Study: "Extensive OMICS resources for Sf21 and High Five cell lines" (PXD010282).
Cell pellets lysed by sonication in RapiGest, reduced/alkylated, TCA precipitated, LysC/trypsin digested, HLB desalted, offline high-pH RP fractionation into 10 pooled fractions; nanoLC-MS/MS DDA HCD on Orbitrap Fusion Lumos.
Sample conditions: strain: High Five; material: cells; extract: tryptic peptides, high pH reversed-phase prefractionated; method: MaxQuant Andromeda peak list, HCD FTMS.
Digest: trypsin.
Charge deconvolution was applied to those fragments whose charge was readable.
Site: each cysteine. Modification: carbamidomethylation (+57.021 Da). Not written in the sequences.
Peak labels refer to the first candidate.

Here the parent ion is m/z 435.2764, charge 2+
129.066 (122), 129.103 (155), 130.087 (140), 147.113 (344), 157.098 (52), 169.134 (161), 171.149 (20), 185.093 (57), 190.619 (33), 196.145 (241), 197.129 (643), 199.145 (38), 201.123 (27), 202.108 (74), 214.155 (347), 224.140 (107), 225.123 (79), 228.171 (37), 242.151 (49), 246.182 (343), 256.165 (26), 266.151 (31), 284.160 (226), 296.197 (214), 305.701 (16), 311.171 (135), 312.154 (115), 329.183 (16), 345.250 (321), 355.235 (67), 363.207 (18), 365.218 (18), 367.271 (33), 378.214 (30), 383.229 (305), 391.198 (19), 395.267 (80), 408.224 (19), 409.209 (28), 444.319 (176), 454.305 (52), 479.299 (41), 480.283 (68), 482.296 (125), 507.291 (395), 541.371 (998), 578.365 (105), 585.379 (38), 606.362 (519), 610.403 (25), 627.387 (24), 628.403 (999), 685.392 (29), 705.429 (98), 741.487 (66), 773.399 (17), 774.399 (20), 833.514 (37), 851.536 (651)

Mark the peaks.
- 147.11: y1
- 246.18: y2
- 345.25: y3
- 444.32: y4
- 541.37: y5
- 628.40: y6
- 741.49: y7
- 242.15: b2
- 329.18: b3
- 129.10: y1-H2O
- 130.09: y1-NH3
- 228.17: y2-H2O
- 305.70: y6-H2O++
- 224.14: b2-H2O
- 225.12: b2-NH3
- 311.17: b3-H2O
- 312.15: b3-NH3
- 408.22: b4-H2O
- 409.21: b4-NH3
- 507.29: b5-H2O
- 606.36: b6-H2O
- 705.43: b7-H2O
- 214.16: a2
- 157.10: internal SP-CO
- 169.13: internal PV-CO
- 171.15: internal VV-CO
- 185.09: internal SP
- 197.13: internal PV
- 199.15: internal VV
- 201.12: internal IS
- 266.15: internal SPV-H2O
- 284.16: internal SPV
- 296.20: internal PVV
- 383.23: internal SPVV
- 395.27: internal PVVV

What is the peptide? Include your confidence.
QISPVVVK, probability 0.99

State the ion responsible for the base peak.
The annotation at m/z 628.403 is y6, which stands for the last 6 residues (SPVVVK), charge 1+.

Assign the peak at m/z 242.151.
The ion at m/z 242.151 is b2, corresponding to the first 2 residues (QI), charge 1+.

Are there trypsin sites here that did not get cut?
No.

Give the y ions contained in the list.
y1, y2, y3, y4, y5, y6 and y7.